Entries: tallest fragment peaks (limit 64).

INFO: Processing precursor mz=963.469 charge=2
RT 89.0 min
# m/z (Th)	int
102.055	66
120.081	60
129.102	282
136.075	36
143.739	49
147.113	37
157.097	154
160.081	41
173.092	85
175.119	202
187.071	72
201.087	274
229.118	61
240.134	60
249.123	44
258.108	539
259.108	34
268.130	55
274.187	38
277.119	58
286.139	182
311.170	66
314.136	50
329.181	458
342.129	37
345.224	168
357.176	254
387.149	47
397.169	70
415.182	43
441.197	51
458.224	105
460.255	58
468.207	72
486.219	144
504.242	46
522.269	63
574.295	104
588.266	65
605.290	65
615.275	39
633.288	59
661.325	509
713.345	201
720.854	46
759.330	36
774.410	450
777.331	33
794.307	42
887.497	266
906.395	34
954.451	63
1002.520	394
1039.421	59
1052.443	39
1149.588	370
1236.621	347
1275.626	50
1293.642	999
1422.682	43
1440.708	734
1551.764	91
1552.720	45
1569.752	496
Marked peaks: [(175.119, "y1+ +R"), (274.187, "y2+ +V"), (345.224, "y3+ +A"), (460.255, "y4+ +D"), (574.295, "y5+ +N"), (661.325, "y6+ +S"), (774.410, "y7+ +L"), (887.497, "y8+ +I"), (1002.520, "y9+ +D"), (1149.588, "y10+ +F"), (1236.621, "y11+ +S"), (1293.642, "y12+ +G"), (1440.708, "y13+ +F"), (720.854, "y13++"), (1569.752, "y14+ +E"), (201.087, "b2+ +AE"), (258.108, "b3+ +G"), (357.176, "b4+ +V"), (486.219, "b5+ +E"), (633.288, "b6+ +F"), (1275.626, "y12-H2O+"), (1552.720, "y14-NH3+"), (468.207, "b5-H2O+"), (615.275, "b6-H2O+"), (759.330, "b8-H2O+"), (906.395, "b9-H2O+"), (173.092, "a2+"), (329.181, "a4+"), (458.224, "a5+"), (605.290, "a6+"), (954.451, "parent-H2O++"), (129.102, "internal GV-CO"), (157.097, "internal GV"), (187.071, "internal EG"), (229.118, "internal VE"), (249.123, "internal EF-CO"), (259.108, "internal EF-H2O"), (268.130, "internal EGV-H2O"), (277.119, "internal EF"), (286.139, "internal EGV"), (415.182, "internal EGVE"), (102.055, "imm E"), (120.081, "imm F")]
First choice: AEGVEFGSFDILSNDAVR
Estimated confidence: confident, 99%
Next best: none close
Molecular formula: C84H128N22O30; Explained intensity: 88%; Backbone bonds with an ion: 16 of 17; Taxon: Marchantia polymorpha

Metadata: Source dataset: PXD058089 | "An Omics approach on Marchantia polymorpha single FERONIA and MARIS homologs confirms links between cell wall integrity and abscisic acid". The biological source of the sample is Marchantia polymorpha. Recorded for this sample: run type: fraction series; material: thallus with rhizoids; pooled conditions: Tak-1, Tak-2, Mpfer-1, Mpmri-1; extract: strong cation exchange fractionation; fraction: SCX fraction 6. Enzyme: trypsin. Mass spectrometer Q Exactive Plus, fragmentation HCD.